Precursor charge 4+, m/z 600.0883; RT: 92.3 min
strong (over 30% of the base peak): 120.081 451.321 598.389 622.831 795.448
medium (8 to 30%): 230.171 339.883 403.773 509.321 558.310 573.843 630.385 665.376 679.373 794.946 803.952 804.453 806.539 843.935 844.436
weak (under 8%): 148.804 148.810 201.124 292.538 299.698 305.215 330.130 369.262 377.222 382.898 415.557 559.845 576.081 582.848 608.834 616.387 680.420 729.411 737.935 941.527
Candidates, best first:
#1 (+304.21)-K(+304.21)S(+79.97)PNELVDDLFK(+304.21) [99%]
Modified residues: a TMTpro tag on the N-terminus, a TMTpro tag on K1, phosphorylation on S2 and a TMTpro tag on K12
Elemental formula: C87[13C]21H177N18[15N]6O33P
Precursor error: +2.8 ppm
Share of listed intensity explained: 80%
Protein: NSFL1 cofactor p47 (Nsfl1c, Q9CZ44)
Residues: 113-124
Labelled peaks: 451.32 = y1; 598.39 = y2; 299.70 = y2^2+; 941.53 = y5; 369.26 = b1^2+; 558.31 = b4^2+; 622.83 = b5^2+; 679.37 = b6^2+; 843.94 = b9^2+; 806.54 = b2-H3PO4; 403.77 = b2-H3PO4^2+; 509.32 = b4-H3PO4^2+; 573.84 = b5-H3PO4^2+; 630.39 = b6-H3PO4^2+; 794.95 = b9-H3PO4^2+; 330.13 = int VDD; 120.08 = immonium F; 305.22 = cleaved tag; 795.45 = b9-H3PO4^2+ iso1; 844.44 = b9^2+ iso1

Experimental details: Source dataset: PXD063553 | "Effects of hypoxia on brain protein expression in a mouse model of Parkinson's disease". The biological material was derived from Mus musculus. The sample: strain: C57BL/6J; material: substantia nigra; extract: phosphopeptide enrichment (Fe-NTA); method: TMTpro multiplex, Orbitrap LC-MS/MS; mixed conditions: alpha-synuclein monomer or preformed fibril injection, normoxia (21% oxygen) or hypoxia (11% oxygen). The peptides result from digestion with trypsin. The technique used to fragment the peptides was HCD.